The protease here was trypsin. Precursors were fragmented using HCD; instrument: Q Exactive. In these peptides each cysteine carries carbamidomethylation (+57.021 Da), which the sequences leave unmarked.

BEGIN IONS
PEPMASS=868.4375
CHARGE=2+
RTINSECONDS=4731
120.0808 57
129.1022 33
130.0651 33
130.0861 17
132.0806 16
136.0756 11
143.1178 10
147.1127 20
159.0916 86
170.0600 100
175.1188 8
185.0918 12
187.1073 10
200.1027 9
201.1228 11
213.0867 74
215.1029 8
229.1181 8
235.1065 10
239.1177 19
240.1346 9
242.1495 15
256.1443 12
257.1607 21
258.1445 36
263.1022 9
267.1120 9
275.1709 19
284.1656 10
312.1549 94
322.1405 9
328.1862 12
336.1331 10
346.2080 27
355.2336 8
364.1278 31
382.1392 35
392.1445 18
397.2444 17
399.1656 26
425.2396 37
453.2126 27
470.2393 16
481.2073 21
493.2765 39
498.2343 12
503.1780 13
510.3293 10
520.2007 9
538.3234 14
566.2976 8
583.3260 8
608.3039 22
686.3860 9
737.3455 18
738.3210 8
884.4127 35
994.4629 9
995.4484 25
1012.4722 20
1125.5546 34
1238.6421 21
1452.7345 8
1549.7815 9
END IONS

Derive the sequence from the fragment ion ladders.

The precursor appears at m/z 868.4375 with charge 2+; its neutral mass is 1734.860 Da.

The y-ion series, read from the C-terminus, with a start of 19.018 (water plus a proton):
y1 147.1127: +128.0949 = K
y2 275.1709: +128.0582 = Q
y3 346.2080: +71.0371 = A
y4 493.2765: +147.0685 = F
y5 608.3039: +115.0274 = D
y6 737.3455: +129.0416 = E
y7 884.4127: +147.0672 = F
y8 1012.4722: +128.0595 = Q
y9 1125.5546: +113.0824 = L/I
y10 1238.6421: +113.0875 = L/I
y12 1452.7345: +214.0924 = a mass that would fit D + V
y13 1549.7815: +97.0470 = P
Last y ion to whole peptide (MH+): 186.09 = W

b ladder as read from the N-terminus, with a proton (1.007) as the base:
b? 399.1656: +398.1583 = unidentified residues
b? 498.2343: +99.0687 = V

Given the precursor mass, the b ion at 399.1656 and the y ion at 1452.7345 break bonds that are 115.03 apart: D

Assigned peptide WPDVLLQFEDFAQK, theoretical mass 1734.862 Da. Telling L from I takes more than these masses.

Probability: 0.99
Assignments:
ion	m/z
Imm-F	120.08
y1-18	129.10
y1-17	130.09
y1	147.11
Imm-W	159.09
a2	256.14
y2-18	257.16
y2-17	258.14
y2	275.17
internal PDV	312.15
internal DVL	328.19
y3	346.21
internal LLQ	355.23
internal FED	392.14
b3	399.17
internal PDVL	425.24
a4	470.24
y4	493.28
b4	498.23
internal QFED	520.20
internal PDVLL	538.32
y5	608.30
y6	737.35
y7	884.41
y8-18	994.46
y8-17	995.45
y8	1012.47
y9	1125.55
y10	1238.64
y12	1452.73
y13	1549.78